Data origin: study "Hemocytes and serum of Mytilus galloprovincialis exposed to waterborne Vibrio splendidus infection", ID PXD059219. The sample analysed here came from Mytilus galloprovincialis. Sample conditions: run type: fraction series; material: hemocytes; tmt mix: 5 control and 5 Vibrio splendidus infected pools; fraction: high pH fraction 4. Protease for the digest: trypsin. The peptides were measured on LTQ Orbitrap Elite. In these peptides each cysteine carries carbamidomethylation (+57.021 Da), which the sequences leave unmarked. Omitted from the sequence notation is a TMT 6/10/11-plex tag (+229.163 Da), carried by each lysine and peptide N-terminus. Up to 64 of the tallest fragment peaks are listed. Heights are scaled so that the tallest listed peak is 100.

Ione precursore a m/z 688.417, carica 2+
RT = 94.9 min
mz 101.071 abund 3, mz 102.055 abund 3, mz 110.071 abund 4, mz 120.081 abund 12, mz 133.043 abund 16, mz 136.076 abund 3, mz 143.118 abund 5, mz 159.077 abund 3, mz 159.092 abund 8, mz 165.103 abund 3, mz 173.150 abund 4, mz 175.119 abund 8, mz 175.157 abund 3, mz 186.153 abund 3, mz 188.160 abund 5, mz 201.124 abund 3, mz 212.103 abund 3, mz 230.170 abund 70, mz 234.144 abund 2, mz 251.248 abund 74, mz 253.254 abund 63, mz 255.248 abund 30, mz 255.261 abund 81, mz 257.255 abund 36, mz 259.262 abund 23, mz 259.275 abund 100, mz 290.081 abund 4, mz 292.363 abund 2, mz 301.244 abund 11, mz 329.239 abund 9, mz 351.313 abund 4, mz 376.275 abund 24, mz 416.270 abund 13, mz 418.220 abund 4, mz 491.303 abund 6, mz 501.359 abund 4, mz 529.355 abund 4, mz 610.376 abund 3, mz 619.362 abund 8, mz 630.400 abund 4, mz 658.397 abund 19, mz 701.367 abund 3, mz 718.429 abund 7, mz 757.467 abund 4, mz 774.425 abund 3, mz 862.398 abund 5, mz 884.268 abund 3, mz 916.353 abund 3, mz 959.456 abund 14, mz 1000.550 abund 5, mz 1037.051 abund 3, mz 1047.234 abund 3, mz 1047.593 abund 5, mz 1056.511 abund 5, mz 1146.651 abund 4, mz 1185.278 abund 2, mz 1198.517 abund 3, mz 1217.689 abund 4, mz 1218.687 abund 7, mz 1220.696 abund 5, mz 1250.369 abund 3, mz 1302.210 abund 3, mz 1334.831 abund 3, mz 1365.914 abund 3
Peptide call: VSLEVQDK [almost certain, 99%]
Formula: C55[13C]8H108N12[15N]2O19; Monoisotopic mass: 1374.8124 Da; Share of listed intensity explained: 25%; Bonds covered: 7 of 7; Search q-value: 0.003; Protein match: Fibronectin type-III domain-containing protein (MGAL_10B059173, A0A8B6HQB7); Neutral mass: 1374.819 Da; Order not fixed by the main ion series: none
Annotation:
- y1, 376.275
- y2, 491.303
- y3, 619.362
- y4, 718.429
- y7, 1047.593
- b1, 329.239
- b2, 416.270
- b3, 529.355
- b4, 658.397
- b5, 757.467
- b7, 1000.550
- a1, 301.244
- a3, 501.359
- a4, 630.400
- imm Q, 101.071
- imm E, 102.055
- whole tag, 230.170